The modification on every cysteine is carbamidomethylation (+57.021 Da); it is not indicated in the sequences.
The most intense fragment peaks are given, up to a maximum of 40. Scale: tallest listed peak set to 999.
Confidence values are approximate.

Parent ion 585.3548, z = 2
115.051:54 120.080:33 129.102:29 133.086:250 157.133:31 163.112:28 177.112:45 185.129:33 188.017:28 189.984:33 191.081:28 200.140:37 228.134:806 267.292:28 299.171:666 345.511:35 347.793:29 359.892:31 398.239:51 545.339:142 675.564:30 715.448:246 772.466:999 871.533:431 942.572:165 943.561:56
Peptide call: [+43.0058]-ALAVGGLGSIIR
Match confidence: probable, 85%
Alternatives: another sequence or form - unlikely, 15%
PTMs: carbamylation on the N-terminus
Chemical formula: C51H92N16O15
Mass error: +1.9 ppm
Bonds covered: 6 of 11
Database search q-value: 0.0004
Organism: Homo sapiens
Measured neutral mass: 1168.695 Da
Order not fixed by the main ion series: G6-L7, G8-R12
Peak assignments: 115.051 b1, 157.133 int(LA-28), 185.129 int(LA), 200.140 a2, 228.134 b2, 299.171 b3, 398.239 b4, 545.339 y5, 715.448 y7, 772.466 y8, 871.533 y9, 942.572 y10

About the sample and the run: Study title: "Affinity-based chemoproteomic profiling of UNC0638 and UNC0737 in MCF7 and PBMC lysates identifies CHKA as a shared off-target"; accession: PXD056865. Sample: Homo sapiens. Recorded for this sample: strain: peripheral blood mononuclear cells; material: whole cell lysate; extract: affinity pull-down on immobilised UNC0965 (biotinylated UNC0638). Proteins were proteolysed with trypsin. Data acquired on Q Exactive. Peaks come from MaxQuant's processed lists, in which most multiply charged fragments are given as 1+.